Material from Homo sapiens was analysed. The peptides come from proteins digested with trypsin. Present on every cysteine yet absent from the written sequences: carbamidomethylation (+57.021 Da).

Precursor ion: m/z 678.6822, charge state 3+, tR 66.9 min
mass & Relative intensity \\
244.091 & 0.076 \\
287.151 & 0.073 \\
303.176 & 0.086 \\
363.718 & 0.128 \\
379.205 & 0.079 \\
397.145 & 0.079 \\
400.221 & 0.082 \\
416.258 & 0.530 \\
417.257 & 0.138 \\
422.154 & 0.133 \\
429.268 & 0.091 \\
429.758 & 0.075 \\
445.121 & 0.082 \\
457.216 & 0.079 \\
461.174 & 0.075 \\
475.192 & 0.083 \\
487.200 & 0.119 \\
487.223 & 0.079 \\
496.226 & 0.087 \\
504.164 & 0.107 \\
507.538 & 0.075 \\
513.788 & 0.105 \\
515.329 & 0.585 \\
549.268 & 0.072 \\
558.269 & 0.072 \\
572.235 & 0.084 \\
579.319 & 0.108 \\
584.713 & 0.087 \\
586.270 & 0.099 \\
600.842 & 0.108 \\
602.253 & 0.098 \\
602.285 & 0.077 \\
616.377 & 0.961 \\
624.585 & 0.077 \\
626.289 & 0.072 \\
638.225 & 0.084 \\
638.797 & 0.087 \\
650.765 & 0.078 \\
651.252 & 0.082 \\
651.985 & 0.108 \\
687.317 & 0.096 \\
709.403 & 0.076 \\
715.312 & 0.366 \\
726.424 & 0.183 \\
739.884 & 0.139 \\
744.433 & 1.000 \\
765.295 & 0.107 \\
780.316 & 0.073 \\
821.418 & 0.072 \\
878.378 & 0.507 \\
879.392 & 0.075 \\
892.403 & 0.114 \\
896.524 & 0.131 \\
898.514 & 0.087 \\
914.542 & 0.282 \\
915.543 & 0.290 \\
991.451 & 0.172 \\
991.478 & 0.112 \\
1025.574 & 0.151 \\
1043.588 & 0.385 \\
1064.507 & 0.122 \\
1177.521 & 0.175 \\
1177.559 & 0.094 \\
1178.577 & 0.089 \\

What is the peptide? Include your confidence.
VLDEEEYIEGLQTVIQR (almost certain)

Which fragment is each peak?
- y2, 303.176
- y6-H2O++, 363.718
- int(GLQT), 400.221
- y3, 416.258
- int(EEY), 422.154
- y7++, 429.268
- int(LDEE), 487.200
- y9-NH3++, 513.788
- y4, 515.329
- b5, 586.270
- y5, 616.377
- a6, 687.317
- b6, 715.312
- y6-H2O, 726.424
- y6, 744.433
- b7, 878.378
- y8-H2O, 896.524
- y8, 914.542
- y8 iso1, 915.543
- b8, 991.451
- y9-H2O, 1025.574
- y9, 1043.588
- b10, 1177.521

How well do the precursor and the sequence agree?
The theoretical m/z is 678.6845, which gives an error of -3.4 ppm.

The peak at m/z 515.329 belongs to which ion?
The ion y4 gives the peak at m/z 515.329; it corresponds to the last 4 residues (VIQR), charge 1+.

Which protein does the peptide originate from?
Splicing factor ESS-2 homolog (ESS2, Q96DF8), residues 37 to 53.

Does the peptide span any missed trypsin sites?
No missed cleavages.